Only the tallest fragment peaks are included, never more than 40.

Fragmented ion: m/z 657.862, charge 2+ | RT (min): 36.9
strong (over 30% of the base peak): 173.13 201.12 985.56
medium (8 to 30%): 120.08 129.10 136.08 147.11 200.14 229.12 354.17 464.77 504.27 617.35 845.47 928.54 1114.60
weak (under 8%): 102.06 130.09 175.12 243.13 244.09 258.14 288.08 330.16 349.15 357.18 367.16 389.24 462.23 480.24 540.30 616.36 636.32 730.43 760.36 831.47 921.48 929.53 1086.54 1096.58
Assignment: SLEGPTILDIEK 99%
Mods: none
Elemental formula: C58H99N13O21
Explained intensity: 73%
Precursor neutral mass: 1313.709 Da
Labelled peaks: imm. E at 102.06 | y1-H2O at 129.10 | y1-NH3 at 130.09 | y1 at 147.11 | a2 at 173.13 | b2 at 201.12 | LD internal at 229.12 | LE internal at 243.13 | y2-H2O at 258.14 | b3 at 330.16 | y3 at 389.24 | y8(2+) at 464.77 | y4 at 504.27 | y5 at 617.35 | y6 at 730.43 | y8 at 928.54 | y9 at 985.56 | y10-H2O at 1096.58 | y10 at 1114.60

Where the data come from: The sample originates from Homo sapiens. Acquired with HCD fragmentation.